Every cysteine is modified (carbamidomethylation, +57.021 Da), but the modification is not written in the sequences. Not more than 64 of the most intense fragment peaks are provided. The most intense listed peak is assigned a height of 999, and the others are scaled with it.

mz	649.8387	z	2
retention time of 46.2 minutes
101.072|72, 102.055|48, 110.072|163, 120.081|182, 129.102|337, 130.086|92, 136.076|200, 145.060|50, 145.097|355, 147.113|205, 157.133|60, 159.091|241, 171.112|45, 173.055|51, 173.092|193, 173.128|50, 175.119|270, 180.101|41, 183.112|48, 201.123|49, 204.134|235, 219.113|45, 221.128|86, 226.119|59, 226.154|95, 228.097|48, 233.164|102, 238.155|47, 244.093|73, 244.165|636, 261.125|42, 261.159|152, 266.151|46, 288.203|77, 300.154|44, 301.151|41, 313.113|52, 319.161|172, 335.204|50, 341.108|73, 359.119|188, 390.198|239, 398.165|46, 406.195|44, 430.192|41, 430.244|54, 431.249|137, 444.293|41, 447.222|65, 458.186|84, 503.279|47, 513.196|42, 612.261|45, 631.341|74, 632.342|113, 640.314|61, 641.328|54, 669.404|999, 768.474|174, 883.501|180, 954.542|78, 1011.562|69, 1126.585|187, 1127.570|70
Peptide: TAN(deam)GADVPQGVIR (confidence 0.99)
Share of listed intensity explained: 40%
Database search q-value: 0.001
From protein: Rho GTPase-activating protein 18 (Arhgap18, Q8K0Q5)
Residues: 568-580
Precursor neutral mass: 1297.663 Da
Order taken from the database: T1-A2, P8-Q9, G10-V11
Assigned peaks:
ion	m/z
Q immonium	101.072
a2	145.097
b2	173.092
y1	175.119
int AN(deam)G	244.093
y2	288.203
y6++	335.204
int N(deam)GAD	359.119
b5-H2O	398.165
y4	444.293
b6-H2O	513.196
b7-H2O	612.261
precursor-NH3++	641.328
y6	669.404
y7	768.474
y8	883.501
y9	954.542
y10	1011.562
y11	1126.585

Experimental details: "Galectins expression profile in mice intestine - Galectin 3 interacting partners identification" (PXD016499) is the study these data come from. Material from Mus musculus was analysed. Recorded for this sample: strain: C57BL/6; material: jejunum enterocytes. Enzyme: trypsin. Fragmentation = HCD.